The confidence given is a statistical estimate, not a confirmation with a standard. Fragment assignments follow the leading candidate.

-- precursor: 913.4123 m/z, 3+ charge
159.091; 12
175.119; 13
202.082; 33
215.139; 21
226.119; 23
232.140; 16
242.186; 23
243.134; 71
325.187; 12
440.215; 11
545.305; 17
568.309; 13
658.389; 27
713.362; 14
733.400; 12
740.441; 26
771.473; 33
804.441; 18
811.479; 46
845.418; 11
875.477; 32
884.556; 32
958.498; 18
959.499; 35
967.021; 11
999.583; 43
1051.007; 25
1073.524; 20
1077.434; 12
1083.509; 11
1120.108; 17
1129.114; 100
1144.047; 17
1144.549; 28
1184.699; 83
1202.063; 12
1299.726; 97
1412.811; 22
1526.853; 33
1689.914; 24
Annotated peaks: Imm-W (159.09), y1 (175.12), b2 (202.08), y6 (733.40), y7-CH4SO (740.44), y7 (804.44), y8-CH4SO (811.48), y8 (875.48)
Peptide: SNADWGNFERGDDEGNVAAQLM(+15.99)GIR, 60%
Measured neutral mass: 2737.215 Da

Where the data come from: The biological material was derived from Flavobacterium johnsoniae UW101. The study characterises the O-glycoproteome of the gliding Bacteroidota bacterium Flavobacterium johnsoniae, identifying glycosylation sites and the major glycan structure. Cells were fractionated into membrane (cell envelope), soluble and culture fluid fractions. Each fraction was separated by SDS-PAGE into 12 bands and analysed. Recorded for this sample: strain: UW101; extract: SDS-PAGE gel bands, trypsin digest. The protease here was trypsin. Run on Orbitrap Fusion Lumos.